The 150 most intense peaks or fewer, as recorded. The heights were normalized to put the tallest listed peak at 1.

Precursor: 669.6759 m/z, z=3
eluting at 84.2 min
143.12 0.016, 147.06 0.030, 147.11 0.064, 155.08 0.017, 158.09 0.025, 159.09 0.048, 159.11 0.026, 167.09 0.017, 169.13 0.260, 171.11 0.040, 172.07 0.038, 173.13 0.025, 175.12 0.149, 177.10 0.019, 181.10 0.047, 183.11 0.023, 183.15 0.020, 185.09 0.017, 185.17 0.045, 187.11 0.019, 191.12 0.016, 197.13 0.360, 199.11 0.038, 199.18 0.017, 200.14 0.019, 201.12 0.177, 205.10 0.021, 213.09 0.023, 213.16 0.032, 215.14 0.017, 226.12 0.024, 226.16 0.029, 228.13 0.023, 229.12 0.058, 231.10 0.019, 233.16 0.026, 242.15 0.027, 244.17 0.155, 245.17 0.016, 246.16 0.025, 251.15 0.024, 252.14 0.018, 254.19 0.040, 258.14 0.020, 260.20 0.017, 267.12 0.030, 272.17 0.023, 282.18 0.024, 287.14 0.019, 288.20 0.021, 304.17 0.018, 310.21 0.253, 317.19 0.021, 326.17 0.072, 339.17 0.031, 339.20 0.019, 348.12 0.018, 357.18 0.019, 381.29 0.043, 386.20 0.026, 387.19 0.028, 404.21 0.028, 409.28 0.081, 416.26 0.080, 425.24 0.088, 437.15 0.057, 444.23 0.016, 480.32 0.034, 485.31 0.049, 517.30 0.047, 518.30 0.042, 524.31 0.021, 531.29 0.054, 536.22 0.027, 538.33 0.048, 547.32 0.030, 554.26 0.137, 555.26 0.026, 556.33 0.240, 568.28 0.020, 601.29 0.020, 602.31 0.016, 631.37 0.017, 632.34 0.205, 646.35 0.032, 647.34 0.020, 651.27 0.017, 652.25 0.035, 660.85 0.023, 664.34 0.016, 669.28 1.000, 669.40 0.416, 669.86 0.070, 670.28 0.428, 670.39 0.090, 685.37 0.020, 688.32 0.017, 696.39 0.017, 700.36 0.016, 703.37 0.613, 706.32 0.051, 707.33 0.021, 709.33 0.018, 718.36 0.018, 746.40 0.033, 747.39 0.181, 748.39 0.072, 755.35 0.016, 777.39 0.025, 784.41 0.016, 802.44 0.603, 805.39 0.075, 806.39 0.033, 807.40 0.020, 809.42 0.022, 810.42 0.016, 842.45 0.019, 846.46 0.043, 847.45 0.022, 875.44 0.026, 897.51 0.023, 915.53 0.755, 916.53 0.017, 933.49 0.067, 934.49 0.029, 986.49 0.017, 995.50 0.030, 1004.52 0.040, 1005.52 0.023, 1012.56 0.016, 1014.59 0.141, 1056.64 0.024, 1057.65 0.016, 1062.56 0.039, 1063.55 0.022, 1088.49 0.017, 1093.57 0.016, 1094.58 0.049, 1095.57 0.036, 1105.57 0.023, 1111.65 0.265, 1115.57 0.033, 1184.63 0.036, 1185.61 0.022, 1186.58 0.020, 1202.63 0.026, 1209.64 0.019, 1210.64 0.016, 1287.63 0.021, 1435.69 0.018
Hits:
1) LGVC(pam)FDVPTASVTEIQEK, probability 35%
Observed mass: 2006.006 Da
Peak labels: a2 = 143.12, y1 = 147.11, b2 = 171.11, y2-H2O = 258.14, y3-H2O = 386.20, y3-NH3 = 387.19, y3 = 404.21, b4 = 444.23, y4 = 517.30, y5 = 646.35, b6-H2O = 688.32, b6 = 706.32, b6 isotope = 707.33, y6 = 747.39, y6 isotope = 748.39, b7 = 805.39, b7 isotope = 806.39, b7 2nd isotope = 807.40, y7 = 846.46, y8 = 933.49, y8 isotope = 934.49, y9 = 1004.52, y9 isotope = 1005.52, y10 = 1105.57, y11-NH3 = 1185.61, y11 = 1202.63

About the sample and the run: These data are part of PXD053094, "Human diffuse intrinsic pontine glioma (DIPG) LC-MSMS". The sample was taken from Homo sapiens. Recorded for this sample: material: anti-Flag immunoprecipitate from whole-cell lysate; extract: Flag affinity pull-down, SDS-PAGE gel bands. Peptides were generated by digestion with trypsin. Instrument: Q Exactive HF (fragmentation by HCD).